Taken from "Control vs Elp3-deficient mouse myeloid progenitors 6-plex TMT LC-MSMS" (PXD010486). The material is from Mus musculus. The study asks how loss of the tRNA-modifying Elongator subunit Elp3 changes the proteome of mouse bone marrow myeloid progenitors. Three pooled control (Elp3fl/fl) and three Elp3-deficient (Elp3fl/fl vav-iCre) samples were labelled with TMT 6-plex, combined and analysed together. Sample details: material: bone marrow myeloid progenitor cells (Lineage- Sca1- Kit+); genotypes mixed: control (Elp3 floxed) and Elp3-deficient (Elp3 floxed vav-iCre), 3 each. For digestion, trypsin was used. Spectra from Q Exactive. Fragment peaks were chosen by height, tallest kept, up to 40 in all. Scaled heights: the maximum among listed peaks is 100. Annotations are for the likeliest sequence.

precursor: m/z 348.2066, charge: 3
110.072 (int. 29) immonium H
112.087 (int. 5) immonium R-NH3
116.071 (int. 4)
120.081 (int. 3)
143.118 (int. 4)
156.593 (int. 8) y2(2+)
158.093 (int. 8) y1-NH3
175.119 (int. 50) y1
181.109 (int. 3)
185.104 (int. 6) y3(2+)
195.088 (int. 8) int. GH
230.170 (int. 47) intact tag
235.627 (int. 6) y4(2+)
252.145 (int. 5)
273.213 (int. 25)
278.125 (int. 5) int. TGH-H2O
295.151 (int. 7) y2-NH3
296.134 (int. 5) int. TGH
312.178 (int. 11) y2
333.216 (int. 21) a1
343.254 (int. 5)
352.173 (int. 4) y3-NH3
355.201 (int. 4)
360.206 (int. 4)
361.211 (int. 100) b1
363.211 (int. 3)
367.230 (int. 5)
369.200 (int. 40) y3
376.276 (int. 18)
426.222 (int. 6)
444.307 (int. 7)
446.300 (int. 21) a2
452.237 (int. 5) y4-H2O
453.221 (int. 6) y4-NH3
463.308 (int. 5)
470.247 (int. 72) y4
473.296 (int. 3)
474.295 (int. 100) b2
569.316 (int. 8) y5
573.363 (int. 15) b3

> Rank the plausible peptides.
(tmt)-MIVTGHR (very high)

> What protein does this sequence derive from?
Lon protease homolog, mitochondrial (Lonp1, Q8CGK3), residues 194 to 200.

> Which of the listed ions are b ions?
b1, b2 and b3.